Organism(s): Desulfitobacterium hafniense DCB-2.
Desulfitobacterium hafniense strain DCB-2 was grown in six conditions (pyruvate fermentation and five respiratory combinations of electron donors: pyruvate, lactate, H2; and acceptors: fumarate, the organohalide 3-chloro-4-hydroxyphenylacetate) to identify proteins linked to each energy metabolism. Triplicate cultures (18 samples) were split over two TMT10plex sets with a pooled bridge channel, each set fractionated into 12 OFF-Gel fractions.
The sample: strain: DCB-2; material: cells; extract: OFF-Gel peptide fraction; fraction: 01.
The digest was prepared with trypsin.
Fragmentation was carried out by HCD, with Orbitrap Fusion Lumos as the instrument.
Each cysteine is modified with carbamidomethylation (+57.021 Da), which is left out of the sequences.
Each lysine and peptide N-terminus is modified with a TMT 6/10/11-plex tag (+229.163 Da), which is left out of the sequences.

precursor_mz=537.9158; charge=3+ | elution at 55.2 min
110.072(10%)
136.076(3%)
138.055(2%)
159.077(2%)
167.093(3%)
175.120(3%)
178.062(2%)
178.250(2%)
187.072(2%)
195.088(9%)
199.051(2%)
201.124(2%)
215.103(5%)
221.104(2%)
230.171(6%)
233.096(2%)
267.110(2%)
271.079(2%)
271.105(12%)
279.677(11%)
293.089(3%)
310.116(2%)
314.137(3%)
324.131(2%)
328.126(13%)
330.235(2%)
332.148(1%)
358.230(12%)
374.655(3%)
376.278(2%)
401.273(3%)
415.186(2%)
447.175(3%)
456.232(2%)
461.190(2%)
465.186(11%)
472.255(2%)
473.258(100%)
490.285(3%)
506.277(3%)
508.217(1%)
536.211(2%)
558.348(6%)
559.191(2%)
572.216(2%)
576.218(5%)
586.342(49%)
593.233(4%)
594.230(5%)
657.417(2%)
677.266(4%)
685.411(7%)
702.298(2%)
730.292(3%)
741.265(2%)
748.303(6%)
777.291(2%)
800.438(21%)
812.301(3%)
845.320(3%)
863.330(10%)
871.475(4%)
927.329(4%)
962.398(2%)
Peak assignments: 271.11 y2 | 328.13 y3 | 465.19 y4 | 233.10 y4 2+ | 594.23 y5 | 741.27 y6 | 812.30 y7 | 927.33 y8 | 358.23 b1 | 473.26 b2 | 586.34 b3 | 685.41 b4 | 800.44 b5 | 871.48 b6 | 310.12 y3-H2O | 447.18 y4-H2O | 576.22 y5-H2O | 677.27 y6-CH4SO | 748.30 y7-CH4SO | 863.33 y8-CH4SO | 962.40 y9-CH4SO | 456.23 b2-NH3 | 330.24 a1 | 558.35 a3 | 657.42 a4 | 159.08 internal DA-CO | 167.09 internal HG-CO | 187.07 internal DA | 195.09 internal HG | 215.10 internal VD | 267.11 internal EH | 324.13 internal EHG | 332.15 internal HGH | 461.19 internal EHGH | 110.07 immonium H | 230.17 whole tag
Rank 1: QDIVDAM[Oxidation]EHGHD, secure
Chemical formula: C63[13C]4H103N18[15N]O25S | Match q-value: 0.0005 | Protein's organism: Desulfitobacterium hafniense | Observed mass: 1610.726 Da | Order not shown by the fragments: H11-D12